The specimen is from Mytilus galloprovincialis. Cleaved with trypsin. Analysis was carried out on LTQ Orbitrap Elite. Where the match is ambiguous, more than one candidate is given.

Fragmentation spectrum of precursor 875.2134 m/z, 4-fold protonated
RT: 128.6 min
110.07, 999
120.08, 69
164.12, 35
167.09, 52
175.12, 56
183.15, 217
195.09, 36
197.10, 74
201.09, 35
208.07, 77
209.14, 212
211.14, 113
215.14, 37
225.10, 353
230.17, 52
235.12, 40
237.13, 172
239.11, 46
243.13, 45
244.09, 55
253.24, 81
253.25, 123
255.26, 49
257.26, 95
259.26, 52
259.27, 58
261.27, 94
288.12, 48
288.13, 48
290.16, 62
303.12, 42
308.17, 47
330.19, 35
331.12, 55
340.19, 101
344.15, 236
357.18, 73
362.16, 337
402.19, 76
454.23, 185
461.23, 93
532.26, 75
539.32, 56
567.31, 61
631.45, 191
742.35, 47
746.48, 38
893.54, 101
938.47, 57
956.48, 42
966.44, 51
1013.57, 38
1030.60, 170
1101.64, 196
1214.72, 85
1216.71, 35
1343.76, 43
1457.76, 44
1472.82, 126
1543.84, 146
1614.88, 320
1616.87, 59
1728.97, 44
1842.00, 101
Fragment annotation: 110.07: immonium H | 225.10: b2 | 362.16: b3 | 1614.88: y12 | 344.15: b3-H2O | 183.15: internal-PI-CO | 209.14: internal-HV-CO | 1101.64: y7 | 631.45: y3 | 454.23: internal-PIEN | 237.13: internal-HV | 1030.60: y6 | 1543.84: y11 | 1472.82: y10 | 211.14: internal-PI | 340.19: internal-PIE | 893.54: y5 | 1842.00: y14 | 461.23: b4 | 1214.72: y8 | 532.26: b5 | 197.10: a2 | 357.18: internal-IEN | 120.08: immonium F | 567.31: internal-PIENI | 175.12: y1 | 244.09: internal-EN | 230.17: cleaved tag | 966.44: b9 | 288.12: internal-SAE | 308.17: internal-HVA | 239.11: internal-TH | 243.13: internal-EL | 1343.76: y9 | 235.12: internal-HP | 1013.57: y6-NH3 | 746.48: y4 | 215.14: internal-LT | 201.09: internal-AE
Leading candidate: SHHVAFSAELTHPIENIAAEEIAHFDK[TMT6plex]VR
Chance of being right: 0.99
Modifications: a TMT 6/10/11-plex tag on K27; Molecular formula: C154[13C]4H242N43[15N]O46; Precursor mass error: +5.4 ppm; Measured neutral mass: 3496.824 Da; Residues whose order the peaks leave open: S1-H2, F6-E9, L10-E15, N16-I17, K27-V28